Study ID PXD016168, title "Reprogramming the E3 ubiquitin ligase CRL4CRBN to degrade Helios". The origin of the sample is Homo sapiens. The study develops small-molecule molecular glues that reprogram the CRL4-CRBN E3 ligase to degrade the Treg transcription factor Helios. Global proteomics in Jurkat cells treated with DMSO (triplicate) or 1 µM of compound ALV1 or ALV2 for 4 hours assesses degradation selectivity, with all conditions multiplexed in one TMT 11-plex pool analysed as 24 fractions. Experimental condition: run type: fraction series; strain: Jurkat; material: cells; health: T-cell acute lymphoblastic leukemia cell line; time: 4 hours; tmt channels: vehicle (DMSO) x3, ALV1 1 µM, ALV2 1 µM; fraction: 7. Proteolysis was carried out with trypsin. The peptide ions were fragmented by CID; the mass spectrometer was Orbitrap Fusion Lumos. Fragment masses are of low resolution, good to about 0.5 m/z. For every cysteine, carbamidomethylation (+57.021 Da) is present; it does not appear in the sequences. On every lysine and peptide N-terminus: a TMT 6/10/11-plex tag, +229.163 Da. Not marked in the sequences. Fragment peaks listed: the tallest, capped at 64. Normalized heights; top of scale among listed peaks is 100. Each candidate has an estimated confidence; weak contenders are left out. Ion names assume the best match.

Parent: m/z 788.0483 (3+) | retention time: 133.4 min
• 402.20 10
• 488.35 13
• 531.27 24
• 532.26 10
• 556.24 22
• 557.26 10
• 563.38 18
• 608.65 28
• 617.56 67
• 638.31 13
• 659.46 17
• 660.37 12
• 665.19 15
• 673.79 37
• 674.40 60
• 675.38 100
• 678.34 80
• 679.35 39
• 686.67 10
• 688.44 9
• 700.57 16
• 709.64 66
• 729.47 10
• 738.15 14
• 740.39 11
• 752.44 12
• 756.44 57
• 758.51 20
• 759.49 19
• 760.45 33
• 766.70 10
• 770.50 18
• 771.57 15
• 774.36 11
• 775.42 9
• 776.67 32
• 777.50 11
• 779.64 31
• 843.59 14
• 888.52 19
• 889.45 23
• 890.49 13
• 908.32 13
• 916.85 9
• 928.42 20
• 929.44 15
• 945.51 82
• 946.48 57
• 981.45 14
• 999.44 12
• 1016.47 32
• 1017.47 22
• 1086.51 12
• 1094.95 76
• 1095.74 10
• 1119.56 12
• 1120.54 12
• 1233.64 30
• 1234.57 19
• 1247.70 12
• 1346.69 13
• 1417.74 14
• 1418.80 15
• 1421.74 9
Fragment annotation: 402.20 is y(3) +NIR, 659.46 is y(5) +QE, 774.36 is y(6) +D, 888.52 is y(7) +N, 945.51 is y(8) +G, 1016.47 is y(9) +A, 678.34 is b(3) +DWF, 889.45 is b(5) +PN, 1233.64 is b(8) +TQD, 1346.69 is b(9) +L, 673.79 is b(9)(2+), 1417.74 is b(10) +A, 709.64 is b(10)(2+), 738.15 is b(11)(2+) +G, 981.45 is b(15)(2+), 1094.95 is b(17)(2+) +NI, 928.42 is y(8)-17, 999.44 is y(9)-17, 700.57 is b(10)-18(2+), 531.27 is y(4) or b(2), 916.85 is y(16)(2+) or b(14)(2+), 679.35 is b(3) M+1, 890.49 is b(5) M+1, 929.44 is y(8)-17 M+1, 946.48 is y(8) M+1, 1017.47 is y(9) M+1, 1234.57 is b(8) M+1, 1418.80 is b(10) M+1
Suggested sequence: DWFPNTQDLAGNDQENIR - confident
Molecular formula: C99[13C]4H153N28[15N]O35; Theoretical neutral mass: 2361.1188 Da; Share of listed intensity explained: 51%; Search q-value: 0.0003; Protein match: Centrosomal protein of 295 kDa (CEP295, Q9C0D2); Position in protein: 1778-1795; Protein's organism: Homo sapiens; Residues whose order the peaks leave open: D1-F3, P4-N5, T6-D8, Q14-E15, N16-I17